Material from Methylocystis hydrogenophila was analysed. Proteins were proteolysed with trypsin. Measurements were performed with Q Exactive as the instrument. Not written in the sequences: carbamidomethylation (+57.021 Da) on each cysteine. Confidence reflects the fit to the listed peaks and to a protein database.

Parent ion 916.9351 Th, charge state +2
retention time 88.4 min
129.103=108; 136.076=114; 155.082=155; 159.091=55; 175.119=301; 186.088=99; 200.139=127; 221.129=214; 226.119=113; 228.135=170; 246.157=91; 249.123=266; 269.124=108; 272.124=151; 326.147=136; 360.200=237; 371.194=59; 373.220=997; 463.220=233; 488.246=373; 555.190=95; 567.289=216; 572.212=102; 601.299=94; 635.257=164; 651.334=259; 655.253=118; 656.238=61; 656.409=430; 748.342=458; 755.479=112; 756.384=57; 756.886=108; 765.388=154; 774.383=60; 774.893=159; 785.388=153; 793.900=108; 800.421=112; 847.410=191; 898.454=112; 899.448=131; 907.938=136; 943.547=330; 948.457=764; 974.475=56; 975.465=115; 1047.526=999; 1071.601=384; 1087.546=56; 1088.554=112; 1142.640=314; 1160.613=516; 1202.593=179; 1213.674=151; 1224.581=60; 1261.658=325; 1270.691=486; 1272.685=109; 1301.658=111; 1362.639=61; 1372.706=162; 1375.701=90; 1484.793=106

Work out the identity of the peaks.
175.119,y1+
186.088,internal GGA
246.157,y2+
269.124,internal PGN
326.147,internal GPGN
360.200,y4+
555.190,b6-NH3+
572.212,b6+
635.257,y6+
655.253,b7-H2O+
656.238,b7-NH3+
748.342,y7+
756.384,y15-H2O++
756.886,y15-NH3++
765.388,y15++
785.388,y16-NH3++
793.900,y16++
847.410,y8+
907.938,parent-H2O++
948.457,y9+
1047.526,y10+
1160.613,y11+
1261.658,y12+
1375.701,y13+

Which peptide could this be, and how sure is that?
DMGPGNTIVTVLCDGGAR [0.99]
Likely co-fragmented peptide: TFVDVGAAQGMVPVTIAR [z=2] - b2+ 249.123, b4+ 463.220, y6+ 656.409, y7+ 755.479, y10+ 1071.601, y11+ 1142.640, y12+ 1213.674, y13+ 1270.691, y15+ 1484.793